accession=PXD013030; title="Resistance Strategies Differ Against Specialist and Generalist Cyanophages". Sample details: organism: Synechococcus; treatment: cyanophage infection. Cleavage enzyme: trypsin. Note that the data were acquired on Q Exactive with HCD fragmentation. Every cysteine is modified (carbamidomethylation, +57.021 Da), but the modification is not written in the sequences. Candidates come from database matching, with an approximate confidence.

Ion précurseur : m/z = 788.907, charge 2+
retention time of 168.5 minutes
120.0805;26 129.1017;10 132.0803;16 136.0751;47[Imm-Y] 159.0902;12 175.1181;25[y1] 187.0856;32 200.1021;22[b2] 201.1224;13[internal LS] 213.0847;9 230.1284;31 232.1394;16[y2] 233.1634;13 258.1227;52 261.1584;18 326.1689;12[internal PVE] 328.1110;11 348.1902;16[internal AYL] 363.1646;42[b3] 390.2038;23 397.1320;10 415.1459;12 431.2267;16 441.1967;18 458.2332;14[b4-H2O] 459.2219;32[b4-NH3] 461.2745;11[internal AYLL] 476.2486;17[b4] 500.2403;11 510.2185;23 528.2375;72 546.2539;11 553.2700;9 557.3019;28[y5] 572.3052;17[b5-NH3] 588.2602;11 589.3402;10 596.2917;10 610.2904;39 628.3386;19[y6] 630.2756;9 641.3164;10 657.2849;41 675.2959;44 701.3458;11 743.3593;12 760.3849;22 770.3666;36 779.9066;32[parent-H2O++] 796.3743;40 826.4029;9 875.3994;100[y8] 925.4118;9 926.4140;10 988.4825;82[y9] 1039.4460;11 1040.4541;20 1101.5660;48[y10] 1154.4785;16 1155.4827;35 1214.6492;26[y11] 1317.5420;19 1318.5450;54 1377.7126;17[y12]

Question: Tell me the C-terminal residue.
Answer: The residue is arginine (R).

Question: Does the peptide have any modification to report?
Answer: No modifications to list.

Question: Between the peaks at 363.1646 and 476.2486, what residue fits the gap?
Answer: Here the gap is 113.0840, a match for leucine or isoleucine (L/I) with its residue mass of 113.0841.

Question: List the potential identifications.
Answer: QAYLLLSCAPVEGR (firm)

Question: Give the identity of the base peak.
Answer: The peak at m/z 875.3994 is the ion y8, which here means the last 8 residues (SCAPVEGR), charge 1+.